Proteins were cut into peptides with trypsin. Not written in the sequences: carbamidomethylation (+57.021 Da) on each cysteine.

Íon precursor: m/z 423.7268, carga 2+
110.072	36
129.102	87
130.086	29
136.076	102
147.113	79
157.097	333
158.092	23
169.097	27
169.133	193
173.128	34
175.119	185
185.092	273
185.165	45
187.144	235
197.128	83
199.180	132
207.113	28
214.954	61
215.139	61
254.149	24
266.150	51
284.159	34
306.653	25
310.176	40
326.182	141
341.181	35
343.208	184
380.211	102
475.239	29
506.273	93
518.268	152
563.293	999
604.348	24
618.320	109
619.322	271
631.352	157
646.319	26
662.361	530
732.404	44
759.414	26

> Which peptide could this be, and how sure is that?
* SPVGYPAR 0.99

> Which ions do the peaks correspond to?
  175.12 y1 +R
  343.21 y3 +PA
  506.27 y4 +Y
  563.29 y5 +G
  662.36 y6 +V
  759.41 y7 +P
  380.21 y7++
  185.09 b2 +SP
  284.16 b3 +V
  341.18 b4 +G
  158.09 y1-NH3
  326.18 y3-NH3
  266.15 b3-H2O
  157.10 a2
  169.10 PA internal
  169.13 PV-CO internal
  197.13 PV internal
  254.15 PVG internal
  136.08 Imm-Y